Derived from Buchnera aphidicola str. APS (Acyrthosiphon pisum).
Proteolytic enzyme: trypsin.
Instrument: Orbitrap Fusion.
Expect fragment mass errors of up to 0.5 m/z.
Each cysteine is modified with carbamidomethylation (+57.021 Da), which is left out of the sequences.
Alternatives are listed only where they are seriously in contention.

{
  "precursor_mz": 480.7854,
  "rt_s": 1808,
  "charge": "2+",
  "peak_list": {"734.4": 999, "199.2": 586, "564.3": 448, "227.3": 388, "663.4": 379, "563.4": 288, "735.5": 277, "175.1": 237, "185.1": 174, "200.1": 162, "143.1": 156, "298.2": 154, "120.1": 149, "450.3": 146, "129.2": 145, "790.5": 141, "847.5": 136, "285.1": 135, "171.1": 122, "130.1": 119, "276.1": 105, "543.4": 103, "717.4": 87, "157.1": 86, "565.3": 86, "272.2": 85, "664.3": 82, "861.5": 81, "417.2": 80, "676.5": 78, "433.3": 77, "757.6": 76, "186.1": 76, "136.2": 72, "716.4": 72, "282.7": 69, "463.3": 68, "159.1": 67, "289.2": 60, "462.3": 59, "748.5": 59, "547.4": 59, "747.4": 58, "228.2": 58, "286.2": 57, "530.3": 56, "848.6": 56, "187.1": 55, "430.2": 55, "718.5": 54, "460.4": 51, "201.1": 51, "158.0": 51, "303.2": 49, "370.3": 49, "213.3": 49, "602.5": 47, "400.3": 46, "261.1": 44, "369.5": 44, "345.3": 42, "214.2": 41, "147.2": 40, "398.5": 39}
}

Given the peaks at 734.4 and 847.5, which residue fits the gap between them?
The match is leucine or isoleucine (L/I): gap 113.1, residue mass 113.1.

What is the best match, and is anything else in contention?
LLAVFQNR [99%]

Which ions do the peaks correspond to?
734.4 (y6), 199.2 (a2), 564.3 (y4), 227.3 (b2), 663.4 (y5), 735.5 (y6 13C), 175.1 (y1), 298.2 (b3), 120.1 (Imm-F), 847.5 (y7), 717.4 (y6-NH3), 157.1 (y1-H2O), 565.3 (y4 13C), 272.2 (y2-NH3), 664.3 (y5 13C), 417.2 (y3), 716.4 (y6-H2O), 282.7 (y4++), 289.2 (y2), 848.6 (y7 13C), 400.3 (y3-NH3)

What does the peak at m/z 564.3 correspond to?
m/z 564.3 = y4; the last 4 residues (FQNR), charge 1+.